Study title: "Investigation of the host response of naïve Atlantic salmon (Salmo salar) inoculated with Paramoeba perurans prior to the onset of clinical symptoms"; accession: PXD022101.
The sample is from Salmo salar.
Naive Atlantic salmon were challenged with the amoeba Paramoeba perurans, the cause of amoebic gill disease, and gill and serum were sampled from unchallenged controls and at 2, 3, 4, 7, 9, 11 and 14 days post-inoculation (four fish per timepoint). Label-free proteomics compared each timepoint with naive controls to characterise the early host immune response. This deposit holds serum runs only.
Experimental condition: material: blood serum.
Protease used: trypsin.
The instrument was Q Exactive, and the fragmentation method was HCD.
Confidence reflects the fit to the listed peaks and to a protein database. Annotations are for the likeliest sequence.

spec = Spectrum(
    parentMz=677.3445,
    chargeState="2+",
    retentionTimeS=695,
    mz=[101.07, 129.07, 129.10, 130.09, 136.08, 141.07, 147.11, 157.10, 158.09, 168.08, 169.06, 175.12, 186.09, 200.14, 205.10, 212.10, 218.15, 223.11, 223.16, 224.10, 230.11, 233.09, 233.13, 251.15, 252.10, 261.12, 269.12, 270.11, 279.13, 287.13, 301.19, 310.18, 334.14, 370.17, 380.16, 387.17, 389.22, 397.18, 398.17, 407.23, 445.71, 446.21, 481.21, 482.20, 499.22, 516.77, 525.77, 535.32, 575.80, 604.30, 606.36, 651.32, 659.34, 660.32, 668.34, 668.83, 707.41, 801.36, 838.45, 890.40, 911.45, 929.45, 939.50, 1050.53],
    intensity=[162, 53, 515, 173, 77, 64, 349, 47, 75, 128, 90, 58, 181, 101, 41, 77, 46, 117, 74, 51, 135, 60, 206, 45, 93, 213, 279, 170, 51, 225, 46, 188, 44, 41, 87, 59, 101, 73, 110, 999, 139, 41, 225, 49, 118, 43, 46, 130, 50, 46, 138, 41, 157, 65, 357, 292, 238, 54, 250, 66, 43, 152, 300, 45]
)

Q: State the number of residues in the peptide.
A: 12 residues long.

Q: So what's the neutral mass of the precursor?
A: Subtract 1.00728 from the m/z and multiply the result by 2: 1352.674 Da.

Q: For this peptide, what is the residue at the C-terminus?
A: The residue is lysine (K).

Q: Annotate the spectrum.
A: 147.11 y1, 310.18 y2, 407.23 y3, 535.32 y4, 606.36 y5, 707.41 y6, 838.45 y7, 939.50 y8, 186.09 b2, 287.13 b3, 604.30 b11++, 129.10 y1-H2O, 130.09 y1-NH3, 389.22 y3-H2O, 1050.53 y9-NH3, 525.77 y9-NH3++, 575.80 y10-H2O++, 168.08 b2-H2O, 169.06 b2-NH3, 269.12 b3-H2O, 270.11 b3-NH3, 397.18 b4-H2O, 398.17 b4-NH3, 499.22 b5-NH3, 801.36 b8-H2O, 929.45 b9-H2O, 101.07 a1, 158.09 a2, 668.34 p-H2O++, 668.83 p-NH3++, 200.14 internal-AK, 205.10 internal-TM-CO, 212.10 internal-TQ-H2O, 230.11 internal-TQ, 233.09 internal-TM, 233.13 internal-PY-CO, 261.12 internal-PY, 301.19 internal-TAK, 334.14 internal-TMT, 136.08 Imm-Y

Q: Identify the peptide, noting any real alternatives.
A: QGTQTMTAKPYK
Estimated probability: 99%

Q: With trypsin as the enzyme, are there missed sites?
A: The peptide contains none.

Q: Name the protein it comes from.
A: Complement C3 isoform X1 (LOC106564830, A0A1S3L7F1), residues 434 to 445.

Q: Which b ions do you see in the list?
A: b2, b3 and b11.